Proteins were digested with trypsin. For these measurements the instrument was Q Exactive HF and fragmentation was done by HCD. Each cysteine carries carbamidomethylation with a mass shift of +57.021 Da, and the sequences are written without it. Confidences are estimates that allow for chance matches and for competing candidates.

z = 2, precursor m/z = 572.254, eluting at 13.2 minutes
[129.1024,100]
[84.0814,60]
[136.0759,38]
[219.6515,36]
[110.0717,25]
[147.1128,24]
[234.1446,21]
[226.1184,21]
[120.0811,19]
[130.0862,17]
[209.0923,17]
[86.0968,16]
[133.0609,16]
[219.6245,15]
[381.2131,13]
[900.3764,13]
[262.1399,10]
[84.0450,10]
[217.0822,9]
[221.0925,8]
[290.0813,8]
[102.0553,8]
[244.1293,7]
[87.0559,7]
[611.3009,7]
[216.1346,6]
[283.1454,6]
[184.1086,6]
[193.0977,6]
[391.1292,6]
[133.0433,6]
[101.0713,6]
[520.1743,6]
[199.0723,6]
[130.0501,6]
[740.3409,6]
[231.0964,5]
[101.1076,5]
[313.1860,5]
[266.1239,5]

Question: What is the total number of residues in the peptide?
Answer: 9 residues in total.

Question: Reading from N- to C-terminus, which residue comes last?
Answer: K, lysine.

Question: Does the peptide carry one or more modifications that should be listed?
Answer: No modifications to list.

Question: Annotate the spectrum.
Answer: {"y1": 147.1128, "y2": 234.1446, "y3": 381.2131, "y5": 611.3009, "y6": 740.3409, "y7": 900.3764, "b2": 244.1293, "y1-H2O": 129.1024, "y1-NH3": 130.0862, "b2-H2O": 226.1184, "a2": 216.1346, "internal CET": 391.1292, "internal CETE": 520.1743, "immonium E-H2O": 84.0450, "immonium K-NH3": 84.0814, "immonium K": 101.1076, "immonium E": 102.0553, "immonium F": 120.0811, "immonium C(cam)": 133.0433}

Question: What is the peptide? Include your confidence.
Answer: DKCETEFSK
Match confidence: near certain

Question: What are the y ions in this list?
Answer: y1, y2, y3, y5, y6 and y7.

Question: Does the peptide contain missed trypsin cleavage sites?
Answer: 1 missed: after K2.

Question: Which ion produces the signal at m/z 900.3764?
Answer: That peak, m/z 900.3764, is y7: the last 7 residues (CETEFSK), charge 1+.

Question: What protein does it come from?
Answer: Rhoptry-associated protein 2 (PF3D7_0501600, Q8I484), residues 22 to 30.